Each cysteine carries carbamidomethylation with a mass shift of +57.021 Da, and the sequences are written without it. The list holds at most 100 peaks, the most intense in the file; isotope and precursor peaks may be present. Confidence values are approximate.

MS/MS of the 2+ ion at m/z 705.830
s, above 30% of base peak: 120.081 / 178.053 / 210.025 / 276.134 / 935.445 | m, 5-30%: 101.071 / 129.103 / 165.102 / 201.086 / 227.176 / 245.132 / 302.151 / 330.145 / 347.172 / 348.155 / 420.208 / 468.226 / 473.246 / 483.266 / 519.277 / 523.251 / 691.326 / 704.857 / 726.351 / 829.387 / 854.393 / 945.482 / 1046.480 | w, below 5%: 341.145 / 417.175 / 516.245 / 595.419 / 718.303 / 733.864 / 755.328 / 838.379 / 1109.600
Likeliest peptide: EAFQPFGDVSDAK (near certain, 99%)
Modifications: none
Intensity explained: 62%
Cleavages seen: 6 of 12
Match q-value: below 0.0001
Protein match: Cytotoxic granule-associated RNA binding protein tiar-1 (tiar-1, Q95QV8)
Residues: 153-165
Organism: Caenorhabditis elegans
Precursor neutral mass: 1409.645 Da
Order taken from the database: E1-A2, P5-F6, G7-D8, S10-K13
Explained peaks:
935.445 y9+
120.081 imm(F)
276.134 FQ internal
201.086 b2+
129.103 y1-H2O+
330.145 b3-H2O+
691.326 y7+
468.226 y9++
519.277 y5+
1046.480 y10-NH3+
348.155 b3+
101.071 imm(Q)
347.172 AFQ internal
523.251 y10-H2O++
420.208 y4+
302.151 PFG internal
516.245 PFGDV internal
417.175 PFGD internal

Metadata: The biological source of the sample is Caenorhabditis elegans. Sample details: material: whole worms; extract: tryptic digest of worm lysate. Protease: trypsin. Acquired on Q Exactive.